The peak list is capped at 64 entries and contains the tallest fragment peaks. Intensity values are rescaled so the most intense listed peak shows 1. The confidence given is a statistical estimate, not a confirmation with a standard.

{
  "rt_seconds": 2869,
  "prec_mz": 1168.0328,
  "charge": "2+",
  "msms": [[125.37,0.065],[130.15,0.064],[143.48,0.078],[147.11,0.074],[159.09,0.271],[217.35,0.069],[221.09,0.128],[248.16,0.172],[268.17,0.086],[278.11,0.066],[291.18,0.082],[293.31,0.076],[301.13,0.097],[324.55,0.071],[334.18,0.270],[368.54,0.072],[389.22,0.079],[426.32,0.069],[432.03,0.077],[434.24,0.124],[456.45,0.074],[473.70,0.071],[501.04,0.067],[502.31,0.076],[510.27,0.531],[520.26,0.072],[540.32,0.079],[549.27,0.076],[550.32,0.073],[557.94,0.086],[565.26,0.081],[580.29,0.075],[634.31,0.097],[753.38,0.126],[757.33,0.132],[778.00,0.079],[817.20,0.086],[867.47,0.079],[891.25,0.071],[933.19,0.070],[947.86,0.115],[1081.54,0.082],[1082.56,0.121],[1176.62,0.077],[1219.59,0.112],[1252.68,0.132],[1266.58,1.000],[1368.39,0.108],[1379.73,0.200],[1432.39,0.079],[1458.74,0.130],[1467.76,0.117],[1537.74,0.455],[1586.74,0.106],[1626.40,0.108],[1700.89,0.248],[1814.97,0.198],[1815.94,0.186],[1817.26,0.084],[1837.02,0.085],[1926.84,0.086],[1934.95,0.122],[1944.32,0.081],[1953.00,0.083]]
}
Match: GYIWN[Deamidated]YGTLPQTWEDPHEK
Certainty: 50%
Other possibilities: GYIWNYGTLPQTWEDPHEK as its M+1 isotope - 35%
Protein: Inorganic pyrophosphatase 2, mitochondrial (PPA2, Q9H2U2)
Species: Homo sapiens
Fragment annotation, taking the likeliest candidate:
- y1+, 147.11
- imm W, 159.09
- b2+, 221.09
- b3+, 334.18
- y4+, 510.27
- b4+, 520.26
- y10+, 1266.58
- y13+, 1537.74

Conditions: Sample species: Homo sapiens. The proteins had been digested by trypsin. Which fragmentation method? HCD.